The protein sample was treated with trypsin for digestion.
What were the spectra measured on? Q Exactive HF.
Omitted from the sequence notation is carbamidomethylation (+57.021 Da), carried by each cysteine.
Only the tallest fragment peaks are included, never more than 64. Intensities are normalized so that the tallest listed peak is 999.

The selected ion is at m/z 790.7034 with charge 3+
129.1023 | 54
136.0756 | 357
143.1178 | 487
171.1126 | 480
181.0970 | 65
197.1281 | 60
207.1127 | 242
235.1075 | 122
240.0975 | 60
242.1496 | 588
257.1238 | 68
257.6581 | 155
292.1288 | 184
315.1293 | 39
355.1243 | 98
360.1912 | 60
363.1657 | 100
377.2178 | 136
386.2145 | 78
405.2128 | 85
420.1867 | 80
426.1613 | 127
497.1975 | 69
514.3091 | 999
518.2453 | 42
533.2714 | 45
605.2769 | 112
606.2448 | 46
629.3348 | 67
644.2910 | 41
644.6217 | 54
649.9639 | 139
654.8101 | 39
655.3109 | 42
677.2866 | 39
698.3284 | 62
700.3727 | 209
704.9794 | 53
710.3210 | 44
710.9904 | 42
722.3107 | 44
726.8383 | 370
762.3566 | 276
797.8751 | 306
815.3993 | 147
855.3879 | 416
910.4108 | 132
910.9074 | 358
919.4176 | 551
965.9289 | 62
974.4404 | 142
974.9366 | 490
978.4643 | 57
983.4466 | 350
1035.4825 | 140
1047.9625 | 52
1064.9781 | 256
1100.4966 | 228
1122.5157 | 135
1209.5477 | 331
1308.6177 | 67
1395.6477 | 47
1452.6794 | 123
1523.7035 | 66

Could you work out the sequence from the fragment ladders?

The precursor m/z of 790.7034 at charge 3+ translates to a neutral mass of 2369.088 Da.

The y-ion series, read from the C-terminus, with a start of 19.018 (water plus a proton):
y? 514.3091: +495.2913 = a gap (residues unknown)
y? 629.3348: +115.0257 = D
y? 700.3727: +71.0379 = A
y? 815.3993: +115.0266 = D
y? 978.4643: +163.0650 = Y
y? 1035.4825: +57.0182 = G
y? 1122.5157: +87.0332 = S
y? 1209.5477: +87.0320 = S
y? 1308.6177: +99.0700 = V
y? 1395.6477: +87.0300 = S
y? 1452.6794: +57.0317 = G
y? 1523.7035: +71.0241 = A
Interval from the last y ion to the full peptide (MH+): 846.39 = a gap (residues unknown)

b series, read from the N-terminus, beginning at a proton (1.007):
b2 171.1126: +170.1053 = a gap (could be A + V, or G + L/I, in either order)
b3 242.1496: +71.0370 = A
b4 405.2128: +163.0632 = Y
b5 533.2714: +128.0586 = Q

Given the precursor mass, the b ion at 533.2714 and the y ion at 1523.7035 break bonds that are 314.13 apart: a gap (could be Q + W, in either order)

Sequence with mass gaps: [170.1053 Da]AYQ[314.13 Da]AGSVSSGYDAD[495.2913 Da].

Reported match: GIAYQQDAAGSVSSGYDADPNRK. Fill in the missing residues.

170.1053: GI, 170.106 by calculation
314.13: QDA, 314.123 by calculation
495.2913: PNRK, 495.292 by calculation
The peptide's calculated mass is 2369.088 Da.

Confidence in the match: 0.99
Assigned peaks:
- y1-H2O, 129.10
- imm Y, 136.08
- a2, 143.12
- b2, 171.11
- int. AY-CO, 207.11
- int. AY, 235.11
- b3, 242.15
- int. QQ, 257.12
- y4++, 257.66
- int. YQ, 292.13
- int. QDA, 315.13
- int. AYQ, 363.17
- a4, 377.22
- b4, 405.21
- int. YQQ, 420.19
- y4, 514.31
- y9++, 518.25
- b5, 533.27
- y11++, 605.28
- y5, 629.33
- y12++, 654.81
- y12++ isotope, 655.31
- y13++, 698.33
- y6, 700.37
- y20+++, 710.32
- y14++, 726.84
- y15++, 762.36
- y16++, 797.88
- y7, 815.40
- y17++, 855.39
- y18-H2O++, 910.41
- y18-NH3++, 910.91
- y18++, 919.42
- y19-H2O++, 974.44
- y19-NH3++, 974.94
- y8, 978.46
- y19++, 983.45
- y9, 1035.48
- y20++, 1064.98
- y21++, 1100.50
- y10, 1122.52
- y11, 1209.55
- y12, 1308.62
- y13, 1395.65
- y14, 1452.68
- y15, 1523.70